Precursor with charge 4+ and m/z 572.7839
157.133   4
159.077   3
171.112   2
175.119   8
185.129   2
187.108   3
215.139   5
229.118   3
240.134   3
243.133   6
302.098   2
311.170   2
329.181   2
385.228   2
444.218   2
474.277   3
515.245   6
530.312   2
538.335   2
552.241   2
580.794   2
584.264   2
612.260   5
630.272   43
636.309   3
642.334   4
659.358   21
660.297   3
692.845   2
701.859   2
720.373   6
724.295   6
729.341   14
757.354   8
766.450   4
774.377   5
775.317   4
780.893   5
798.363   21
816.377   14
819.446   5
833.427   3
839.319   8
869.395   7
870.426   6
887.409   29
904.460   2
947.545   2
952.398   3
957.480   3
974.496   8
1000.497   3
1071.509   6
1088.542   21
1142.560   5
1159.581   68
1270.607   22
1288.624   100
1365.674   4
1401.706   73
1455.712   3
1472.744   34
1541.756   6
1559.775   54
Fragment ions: 1288.624 = y11; 1401.706 = y12; 1159.581 = y10; 1559.775 = y14; 630.272 = b6; 1472.744 = y13; 887.409 = b9; 1270.607 = y11-H2O; 798.363 = b8-H2O; 659.358 = y5; 1088.542 = y9; 729.341 = b7; 816.377 = b8; 175.119 = y1; 974.496 = y8; 757.354 = y6-NH3; 869.395 = b9-H2O; 1541.756 = y14-H2O; 1071.509 = y9-NH3; 515.245 = b5; 243.133 = LE internal; 1142.560 = y10-NH3; 774.377 = y6; 215.139 = LE-CO internal; 612.260 = b6-H2O; 157.133 = AL-CO internal; 642.334 = y5-NH3; 1000.497 = b10; 957.480 = y8-NH3; 240.134 = b2-H2O; 159.077 = SA internal; 229.118 = LD internal; 1455.712 = y13-NH3; 187.108 = VS internal; 530.312 = y4; 185.129 = AL internal; 302.098 = GED internal; 692.845 = y12-NH3++; 329.181 = b3; 385.228 = y3-NH3; 311.170 = b3-H2O
Match: KEAGEDVSALEANSLDEQARR, almost certain
Formula: C92H154N30O38
Calculated monoisotopic mass: 2287.1040 Da
Mass error: +1.1 ppm
Taxon: Sordaria macrospora
Likely co-fragmented peptide: VKNPVVELDGDEM(+15.99)TR [z=3] - 538.335 = b5; 552.241 = y4; 724.295 = y6; 839.319 = y7; 952.398 = y8

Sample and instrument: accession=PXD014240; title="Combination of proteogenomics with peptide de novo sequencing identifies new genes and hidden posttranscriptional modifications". The sample comes from Sordaria macrospora. Proteolysis was carried out with trypsin.